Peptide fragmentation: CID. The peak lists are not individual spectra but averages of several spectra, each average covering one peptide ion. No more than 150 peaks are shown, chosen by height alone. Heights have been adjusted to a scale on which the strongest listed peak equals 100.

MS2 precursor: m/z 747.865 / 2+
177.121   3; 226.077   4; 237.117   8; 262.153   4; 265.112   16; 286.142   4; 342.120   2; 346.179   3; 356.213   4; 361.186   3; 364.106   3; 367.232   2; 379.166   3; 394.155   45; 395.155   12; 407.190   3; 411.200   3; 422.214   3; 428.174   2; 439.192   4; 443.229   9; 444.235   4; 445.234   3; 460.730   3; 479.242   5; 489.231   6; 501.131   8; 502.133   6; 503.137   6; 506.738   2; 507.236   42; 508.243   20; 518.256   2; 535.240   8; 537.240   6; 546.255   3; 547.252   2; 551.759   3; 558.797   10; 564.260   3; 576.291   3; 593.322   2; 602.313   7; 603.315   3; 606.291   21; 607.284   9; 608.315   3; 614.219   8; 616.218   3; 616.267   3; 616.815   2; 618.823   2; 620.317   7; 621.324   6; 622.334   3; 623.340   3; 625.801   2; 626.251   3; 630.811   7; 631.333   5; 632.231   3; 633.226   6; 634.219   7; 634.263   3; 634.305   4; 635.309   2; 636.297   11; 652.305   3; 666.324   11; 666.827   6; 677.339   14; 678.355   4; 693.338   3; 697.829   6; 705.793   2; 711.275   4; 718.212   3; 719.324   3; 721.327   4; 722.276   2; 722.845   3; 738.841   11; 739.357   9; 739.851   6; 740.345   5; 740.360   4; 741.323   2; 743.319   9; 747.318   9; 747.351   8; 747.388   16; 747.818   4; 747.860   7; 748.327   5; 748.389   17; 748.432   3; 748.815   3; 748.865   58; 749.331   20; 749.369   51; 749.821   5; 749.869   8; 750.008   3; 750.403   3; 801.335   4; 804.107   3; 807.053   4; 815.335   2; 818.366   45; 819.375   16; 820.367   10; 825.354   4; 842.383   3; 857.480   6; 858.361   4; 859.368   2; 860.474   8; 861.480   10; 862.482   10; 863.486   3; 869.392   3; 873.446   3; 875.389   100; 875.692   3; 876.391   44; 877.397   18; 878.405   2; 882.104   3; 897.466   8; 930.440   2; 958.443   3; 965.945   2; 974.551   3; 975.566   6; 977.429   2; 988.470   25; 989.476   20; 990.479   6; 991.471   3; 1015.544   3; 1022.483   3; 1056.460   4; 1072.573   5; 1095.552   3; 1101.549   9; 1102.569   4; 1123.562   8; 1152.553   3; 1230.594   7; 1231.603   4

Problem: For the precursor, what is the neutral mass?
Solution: By the relation M = (m/z − 1.00728) × 2, M is 1493.715 Da.

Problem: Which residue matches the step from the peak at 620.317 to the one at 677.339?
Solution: gap=57.022; residue=glycine (G); residue mass=57.021

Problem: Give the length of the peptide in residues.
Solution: Length: 13 residues.

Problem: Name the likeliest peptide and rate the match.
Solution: TYELIGPDYPGNR
Estimated confidence: firm

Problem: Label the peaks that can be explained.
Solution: a2 at 237.12 | b2 at 265.11 | y3 at 346.18 | int ELI at 356.21 | b3 at 394.16 | b3 M+1 at 395.16 | y4 at 443.23 | y4 M+1 at 444.24 | a4 at 479.24 | b4-H2O at 489.23 | b4 at 507.24 | b4 M+1 at 508.24 | b5-H2O at 602.31 | b5-H2O M+1 at 603.32 | y5 at 606.29 | y11-NH3 2+ at 607.28 | b5 at 620.32 | b6 at 677.34 | parent-H2O 2+ at 738.84 | parent 2+ at 747.86 | y7-NH3 at 801.34 | y7 at 818.37 | y7 M+1 at 819.38 | y7 M+2 at 820.37 | y8-NH3 at 858.36 | y8-NH3 M+1 at 859.37 | y8 at 875.39 | y8 M+1 at 876.39 | y8 M+2 at 877.40 | y8 M+3 at 878.41 | y9 at 988.47 | y9 M+1 at 989.48 | y9 M+2 at 990.48 | y9 M+3 at 991.47 | y10 at 1101.55 | y10 M+1 at 1102.57 | y11 at 1230.59 | y11 M+1 at 1231.60

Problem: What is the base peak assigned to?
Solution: The signal at m/z 875.389 is annotated y8: the last 8 residues (GPDYPGNR), charge 1+.